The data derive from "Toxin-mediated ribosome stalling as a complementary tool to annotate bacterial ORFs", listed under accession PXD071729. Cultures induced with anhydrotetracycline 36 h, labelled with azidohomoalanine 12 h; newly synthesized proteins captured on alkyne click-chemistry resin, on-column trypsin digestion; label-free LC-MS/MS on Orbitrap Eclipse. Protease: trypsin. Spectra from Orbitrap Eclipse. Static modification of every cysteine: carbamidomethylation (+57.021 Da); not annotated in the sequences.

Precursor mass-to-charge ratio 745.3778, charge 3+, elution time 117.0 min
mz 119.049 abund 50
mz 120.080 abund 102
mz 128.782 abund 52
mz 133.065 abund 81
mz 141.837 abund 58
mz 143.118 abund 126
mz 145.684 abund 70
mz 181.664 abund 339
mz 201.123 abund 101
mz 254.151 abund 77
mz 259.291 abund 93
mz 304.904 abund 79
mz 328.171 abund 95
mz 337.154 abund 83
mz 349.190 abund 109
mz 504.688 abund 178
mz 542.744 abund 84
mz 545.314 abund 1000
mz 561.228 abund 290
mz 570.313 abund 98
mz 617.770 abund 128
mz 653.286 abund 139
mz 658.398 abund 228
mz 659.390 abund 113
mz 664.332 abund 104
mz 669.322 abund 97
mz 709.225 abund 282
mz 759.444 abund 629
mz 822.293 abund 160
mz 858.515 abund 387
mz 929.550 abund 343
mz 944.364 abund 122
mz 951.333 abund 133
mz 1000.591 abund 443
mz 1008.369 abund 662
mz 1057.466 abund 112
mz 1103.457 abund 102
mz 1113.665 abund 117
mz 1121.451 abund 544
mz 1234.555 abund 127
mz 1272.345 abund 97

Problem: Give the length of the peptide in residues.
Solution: Its length is 21 residues.

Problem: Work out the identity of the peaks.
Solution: 545.31 -> y5, 1008.37 -> b9, 759.44 -> y7, 1121.45 -> b10, 1000.59 -> y10, 858.52 -> y8, 929.55 -> y9, 709.23 -> b6, 658.40 -> y6, 822.29 -> b7, 951.33 -> b8, 944.36 -> b9-CH4SO, 1113.67 -> y11, 349.19 -> y3, 1103.46 -> b10-H2O, 201.12 -> y2-NH3, 328.17 -> PVM internal

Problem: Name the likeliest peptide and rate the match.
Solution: M(ox)SDPDM(ox)IEGIIAAVTIPVMAK
Match confidence: confident, 99%

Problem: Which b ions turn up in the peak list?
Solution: b6, b7, b8, b9 and b10.

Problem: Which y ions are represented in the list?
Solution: y3, y5, y6, y7, y8, y9, y10 and y11.

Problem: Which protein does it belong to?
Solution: Pyridoxal 5'-phosphate synthase subunit PdxS (pdxS, P9WII9), residues 66 to 86.